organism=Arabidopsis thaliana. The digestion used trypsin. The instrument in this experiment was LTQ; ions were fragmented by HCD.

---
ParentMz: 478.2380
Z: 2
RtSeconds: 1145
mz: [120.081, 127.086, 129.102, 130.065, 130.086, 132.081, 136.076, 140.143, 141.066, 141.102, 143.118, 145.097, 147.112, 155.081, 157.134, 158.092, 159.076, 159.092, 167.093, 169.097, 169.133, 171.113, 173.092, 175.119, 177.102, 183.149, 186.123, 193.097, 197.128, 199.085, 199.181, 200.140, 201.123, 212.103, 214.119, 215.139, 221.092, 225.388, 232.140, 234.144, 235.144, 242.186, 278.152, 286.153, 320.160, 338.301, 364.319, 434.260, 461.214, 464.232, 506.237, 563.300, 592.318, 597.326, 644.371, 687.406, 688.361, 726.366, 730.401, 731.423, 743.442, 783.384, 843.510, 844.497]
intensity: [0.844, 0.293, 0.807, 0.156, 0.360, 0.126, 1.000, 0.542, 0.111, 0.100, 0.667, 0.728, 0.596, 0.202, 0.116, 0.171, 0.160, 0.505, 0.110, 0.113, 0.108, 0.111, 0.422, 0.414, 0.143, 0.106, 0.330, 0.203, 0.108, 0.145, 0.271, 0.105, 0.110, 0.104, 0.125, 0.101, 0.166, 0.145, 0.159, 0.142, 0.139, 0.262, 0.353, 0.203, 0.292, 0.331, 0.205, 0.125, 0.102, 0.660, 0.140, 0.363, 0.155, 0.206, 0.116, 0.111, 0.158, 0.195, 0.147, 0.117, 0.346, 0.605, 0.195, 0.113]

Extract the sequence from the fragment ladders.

For precursor m/z 478.2380 and charge 2+: neutral mass 954.461 Da.

y ladder from the C-terminus, baseline water + proton = 19.018:
y1 147.112: +128.094 = K
y2 278.152: +131.040 = M
y3 464.232: +186.080 = W
y4 563.300: +99.068 = V
y5 726.366: +163.066 = Y
y6 783.384: +57.018 = G
Remainder from the last y ion to MH+: 172.08 = possibly A + T (order not shown)

Together the steps give [gap 172.08]GYVWMK, with each open stretch written as its mass.

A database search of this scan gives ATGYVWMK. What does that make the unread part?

172.08 Da is AT, whose residues add up to 172.085.
Calculated mass 954.463 Da; observed 954.461 Da.

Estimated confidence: 99%
Assignments: 147.112 is y_1+ | 278.152 is y_2+ | 464.232 is y_3+ | 563.300 is y_4+ | 726.366 is y_5+ | 783.384 is y_6+ | 173.092 is b_2+ | 129.102 is y_1-H2O+ | 130.086 is y_1-NH3+ | 155.081 is b_2-H2O+ | 212.103 is b_3-H2O+ | 145.097 is a_2+ | 320.160 is internal GYV | 506.237 is internal GYVW | 136.076 is Y immonium | 159.092 is W immonium